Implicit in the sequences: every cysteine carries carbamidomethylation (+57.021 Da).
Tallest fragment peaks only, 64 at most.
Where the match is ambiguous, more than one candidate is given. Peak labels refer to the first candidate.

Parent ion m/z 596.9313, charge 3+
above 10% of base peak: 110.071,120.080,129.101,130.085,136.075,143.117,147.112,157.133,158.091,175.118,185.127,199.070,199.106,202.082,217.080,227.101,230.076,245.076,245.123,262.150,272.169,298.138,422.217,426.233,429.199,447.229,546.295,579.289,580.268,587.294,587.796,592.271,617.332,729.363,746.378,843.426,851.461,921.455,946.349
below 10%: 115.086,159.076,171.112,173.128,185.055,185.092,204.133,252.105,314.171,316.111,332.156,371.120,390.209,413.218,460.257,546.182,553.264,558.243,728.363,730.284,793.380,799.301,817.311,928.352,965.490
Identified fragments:
175.12,y1
262.15,y2
390.21,y3
447.23,y4
546.30,y5
617.33,y6
746.38,y7
843.43,y8
422.22,y8²⁺
185.13,b2
314.17,b3
429.20,b4
558.24,b5
730.28,b7
817.31,b8
946.35,b9
158.09,y1-NH3
245.12,y2-NH3
728.36,y7-H2O
413.22,y8-H2O²⁺
799.30,b8-H2O
928.35,b9-H2O
157.13,a2
143.12,internal-AV-CO
171.11,internal-AV
199.07,internal-SE-H2O
199.11,internal-EP-CO
217.08,internal-SE
227.10,internal-EP
245.08,internal-ED
298.14,internal-PEA
316.11,internal-AED
Suggested sequence: LAEDEGDSEPEAVGQSR (0.99)
Modifications: none
Chemical formula: C71H113N21O33
Calculated mass: 1787.7810 Da
Mass error: -5.0 ppm
Matched intensity: 61%
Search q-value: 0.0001
From protein: Tyrosine-protein kinase BAZ1B (BAZ1B, Q9UIG0)
Observed mass: 1787.772 Da
Residues the ladder does not order: L1-A2, G6-D7

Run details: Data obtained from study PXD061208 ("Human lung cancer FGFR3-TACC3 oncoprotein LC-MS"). The sample was prepared from Homo sapiens. Recorded for this sample: strain: A549; material: cell lysate immunoprecipitate; extract: anti-FLAG immunoprecipitation. The protease used was trypsin. Instrument: Orbitrap Exploris 480, HCD.